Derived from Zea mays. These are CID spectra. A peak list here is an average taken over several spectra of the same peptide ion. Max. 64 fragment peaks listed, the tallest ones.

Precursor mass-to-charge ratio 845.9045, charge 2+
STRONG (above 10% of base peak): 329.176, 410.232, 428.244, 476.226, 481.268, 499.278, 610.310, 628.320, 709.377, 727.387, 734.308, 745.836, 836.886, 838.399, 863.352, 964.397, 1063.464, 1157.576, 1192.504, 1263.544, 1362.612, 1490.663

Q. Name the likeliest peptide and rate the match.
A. TVGAVAEVTEEEAEEK
Confidence in the match: 0.99

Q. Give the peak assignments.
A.
329.18	b4
410.23	b5-H2O
428.24	b5
476.23	y4
481.27	b6-H2O
499.28	b6
610.31	b7-H2O
628.32	b7
709.38	b8-H2O
727.39	b8
734.31	y6
745.84	y14^2
836.89	prec-H2O^2
863.35	y7
964.40	y8
1063.46	y9
1192.50	y10
1263.54	y11
1362.61	y12
1490.66	y14

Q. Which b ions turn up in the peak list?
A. b4, b5, b6, b7 and b8.

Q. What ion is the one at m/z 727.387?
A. m/z 727.387 is b8: the first 8 residues (TVGAVAEV), charge 1+.